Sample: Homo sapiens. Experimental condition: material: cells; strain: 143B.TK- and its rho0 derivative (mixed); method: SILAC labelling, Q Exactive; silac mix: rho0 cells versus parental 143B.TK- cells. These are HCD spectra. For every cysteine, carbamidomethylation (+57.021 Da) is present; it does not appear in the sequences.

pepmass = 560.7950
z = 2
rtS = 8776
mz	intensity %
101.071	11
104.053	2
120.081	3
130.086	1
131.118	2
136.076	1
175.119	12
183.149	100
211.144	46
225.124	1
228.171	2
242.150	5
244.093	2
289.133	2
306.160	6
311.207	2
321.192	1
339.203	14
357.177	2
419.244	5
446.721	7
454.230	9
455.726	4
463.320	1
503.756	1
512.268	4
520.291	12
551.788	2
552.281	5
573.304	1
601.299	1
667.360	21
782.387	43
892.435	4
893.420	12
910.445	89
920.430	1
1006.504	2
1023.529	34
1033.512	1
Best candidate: PLQDFTLMR
Estimated confidence: 99%
Mods: none | Mass error: +0.7 ppm | Backbone bonds with an ion: 8 of 8 | Protein match: CCAAT/enhancer-binding protein zeta (CEBPZ, Q03701) | Location: 746-754 | Taxon: Homo sapiens
Peaks accounted for:
mz,ion
175.119,y(1)
306.160,y(2)
419.244,y(3)
520.291,y(4)
667.360,y(5)
782.387,y(6)
910.445,y(7)
455.726,y(7)++
1023.529,y(8)
512.268,y(8)++
211.144,b(2)
339.203,b(3)
454.230,b(4)
601.299,b(5)
289.133,y(2)-NH3
892.435,y(7)-H2O
893.420,y(7)-NH3
446.721,y(7)-H2O++
1006.504,y(8)-NH3
503.756,y(8)-NH3++
321.192,b(3)-H2O
183.149,a(2)
311.207,a(3)
573.304,a(5)
551.788,prec-H2O++
552.281,prec-NH3++
242.150,int LQ
244.093,int QD
357.177,int LQD
101.071,imm. Q
104.053,imm. M
120.081,imm. F